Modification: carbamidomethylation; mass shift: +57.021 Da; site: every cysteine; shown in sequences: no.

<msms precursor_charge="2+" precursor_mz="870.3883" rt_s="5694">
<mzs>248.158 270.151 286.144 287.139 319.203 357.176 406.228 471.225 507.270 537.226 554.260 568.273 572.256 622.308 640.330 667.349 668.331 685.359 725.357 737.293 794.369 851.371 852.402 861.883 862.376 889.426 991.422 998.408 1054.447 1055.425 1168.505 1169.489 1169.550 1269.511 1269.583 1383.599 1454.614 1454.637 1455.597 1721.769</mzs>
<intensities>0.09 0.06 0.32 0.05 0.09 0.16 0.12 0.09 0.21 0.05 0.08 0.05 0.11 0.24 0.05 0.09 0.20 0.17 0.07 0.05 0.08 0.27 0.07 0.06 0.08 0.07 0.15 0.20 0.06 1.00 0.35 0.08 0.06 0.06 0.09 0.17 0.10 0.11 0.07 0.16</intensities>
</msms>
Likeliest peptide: GLDAGSADY(ph)RVKLS(ph)K
Est. probability: 0.55
Competing matches: nothing close
Measured neutral mass: 1738.762 Da
Peaks accounted for: y8 (1168.505), b3 (286.144), y11 (1383.599), b4 (357.176), b7 (572.256), y12 (1454.637), b7-H2O (554.260), parent-NH3++ (861.883)

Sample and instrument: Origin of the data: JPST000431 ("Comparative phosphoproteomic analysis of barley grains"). The sample: organism: Hordeum vulgare; material: seed embryo; extract: phosphopeptide enrichment (HAMMOC). Peptides were generated by digestion with trypsin. Measurements were performed with TripleTOF 5600 as the instrument.